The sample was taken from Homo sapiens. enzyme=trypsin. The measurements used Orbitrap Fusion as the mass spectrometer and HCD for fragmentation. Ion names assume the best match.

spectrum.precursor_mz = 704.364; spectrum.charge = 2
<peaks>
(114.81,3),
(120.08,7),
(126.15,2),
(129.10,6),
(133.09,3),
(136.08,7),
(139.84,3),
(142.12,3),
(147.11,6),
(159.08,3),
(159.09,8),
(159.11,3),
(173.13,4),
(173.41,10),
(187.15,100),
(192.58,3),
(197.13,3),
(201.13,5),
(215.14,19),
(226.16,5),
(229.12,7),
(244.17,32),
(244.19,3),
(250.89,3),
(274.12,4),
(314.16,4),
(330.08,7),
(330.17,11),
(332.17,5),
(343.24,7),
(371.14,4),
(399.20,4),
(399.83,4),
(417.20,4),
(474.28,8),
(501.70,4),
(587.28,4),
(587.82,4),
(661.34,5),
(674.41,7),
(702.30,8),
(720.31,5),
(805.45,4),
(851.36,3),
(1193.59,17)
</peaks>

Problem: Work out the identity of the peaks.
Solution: y1+ +K 147.11 | y2+ +P 244.17 | y3+ +V 343.24 | y4+ +M 474.28 | y6+ +SI 674.41 | y7+ +M 805.45 | y10+ +DSW 1193.59 | b2+ +TI 215.14 | b3+ +D 330.17 | b4+ +S 417.20 | y1-H2O+ 129.10 | y2-H2O+ 226.16 | b2-H2O+ 197.13 | b4-H2O+ 399.20 | a2+ 187.15 | int SI-CO 173.13 | int SI 201.13 | int ID 229.12 | int SW 274.12 | int MSI-H2O 314.16 | int MSI 332.17 | imm W 159.09

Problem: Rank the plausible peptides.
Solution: TIDSWMSIMVPK
Match probability: 99%

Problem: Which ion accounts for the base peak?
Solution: The peak at m/z 187.15 belongs to a2+, i.e. the first 2 residues (TI), charge 1+, minus CO.

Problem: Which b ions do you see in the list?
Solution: b2, b3 and b4.

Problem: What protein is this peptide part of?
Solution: Glia-derived nexin (SERPINE2, P07093), residues 276 to 287.